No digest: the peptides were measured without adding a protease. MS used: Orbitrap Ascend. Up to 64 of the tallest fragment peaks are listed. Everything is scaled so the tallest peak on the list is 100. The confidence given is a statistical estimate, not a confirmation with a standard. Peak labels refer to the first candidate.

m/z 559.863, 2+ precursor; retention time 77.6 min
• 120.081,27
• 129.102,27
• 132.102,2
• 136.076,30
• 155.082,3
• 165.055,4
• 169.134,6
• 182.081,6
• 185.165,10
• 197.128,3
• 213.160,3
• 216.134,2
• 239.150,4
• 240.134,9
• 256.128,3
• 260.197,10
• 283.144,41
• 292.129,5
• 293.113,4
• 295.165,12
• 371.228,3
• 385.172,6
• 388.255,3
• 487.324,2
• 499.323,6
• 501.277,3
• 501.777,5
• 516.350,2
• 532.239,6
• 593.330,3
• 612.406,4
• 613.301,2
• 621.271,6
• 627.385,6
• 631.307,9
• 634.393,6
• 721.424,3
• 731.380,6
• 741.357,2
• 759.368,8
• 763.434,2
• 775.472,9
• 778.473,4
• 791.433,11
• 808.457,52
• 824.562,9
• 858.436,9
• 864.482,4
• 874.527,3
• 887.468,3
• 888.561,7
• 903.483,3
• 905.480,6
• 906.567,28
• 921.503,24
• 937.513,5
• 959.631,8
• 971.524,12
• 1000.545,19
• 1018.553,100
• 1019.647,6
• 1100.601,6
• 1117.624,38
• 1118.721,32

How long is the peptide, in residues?
9 residues.

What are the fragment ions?
y1 132.102
immonium Y 136.076
a2 185.165
b2 213.160
y2 295.165
y6 778.473
b7 824.562
y7-H2O 888.561
y7 906.567
y8 1019.647
precursor 1118.721

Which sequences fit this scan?
#1 VLKEKLIYL, 0.95
Looks chimeric with: VPGTEFVQKL/2 at m/z 559.32, with b2 197.128, y2 260.197, y3 388.255, y4 487.324, b6 631.307, y5 634.393, y6 763.434, b8 858.436, y7 864.482, y8 921.503, y9 1018.553